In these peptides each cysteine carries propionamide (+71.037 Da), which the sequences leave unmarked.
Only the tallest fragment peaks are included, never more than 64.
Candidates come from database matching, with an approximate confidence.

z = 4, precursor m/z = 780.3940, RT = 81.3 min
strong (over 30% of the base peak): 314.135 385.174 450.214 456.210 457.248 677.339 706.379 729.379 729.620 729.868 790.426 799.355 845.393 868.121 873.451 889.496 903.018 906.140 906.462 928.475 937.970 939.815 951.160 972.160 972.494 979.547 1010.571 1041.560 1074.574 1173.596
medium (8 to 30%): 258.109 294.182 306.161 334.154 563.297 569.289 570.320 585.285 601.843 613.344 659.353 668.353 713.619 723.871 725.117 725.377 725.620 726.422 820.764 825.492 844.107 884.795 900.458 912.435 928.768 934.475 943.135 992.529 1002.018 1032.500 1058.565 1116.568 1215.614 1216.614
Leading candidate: GFPTDAALDDIKEWLEDKGQVLNIQM(ox)R
Certainty: 0.99
Modified residues: oxidation on M26
Molecular formula: C137H216N36O45S
Calculated monoisotopic mass: 3117.5441 Da
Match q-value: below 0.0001
Protein's organism: Bos taurus
Residues the ladder does not order: G1-F2, T4-A6, A7-L8, W14-L15, G19-Q20, Q25-R27
Annotated peaks:
m/z 258.11: int(DAA)
m/z 314.14: int(PTD)
m/z 385.17: int(PTDA)
m/z 450.21: y3
m/z 456.21: int(PTDAA)
m/z 563.30: y4
m/z 601.84: y10(2+)
m/z 613.34: y5-64
m/z 659.35: y11(2+)
m/z 668.35: y16(3+)
m/z 677.34: y5
m/z 723.87: y12(2+)
m/z 726.42: y6-64
m/z 790.43: y6
m/z 825.49: y7-64
m/z 844.11: y21(3+)
m/z 873.45: y14(2+)
m/z 889.50: y7
m/z 937.97: y15(2+)
m/z 939.82: y24(3+)
m/z 972.16: y25(3+)
m/z 972.49: y25(3+) isotope
m/z 1002.02: y16(2+)
m/z 1010.57: y9-64
m/z 1058.57: y17(2+)
m/z 1074.57: y9
m/z 1173.60: y19(2+)
Looks chimeric with: GETDEEYLWCIEQTLYFK (3+, m/z 780.02): y2 294.18, y3 457.25, y7 928.48, y8 1041.56, y9 1215.61

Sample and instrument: The sample originates from Bos taurus. Sample conditions: strain: German Holstein; material: kidney cortex and medulla; medium: total mixed ration, 15% crude protein. Digested with trypsin. Acquisition was done on Q Exactive HF.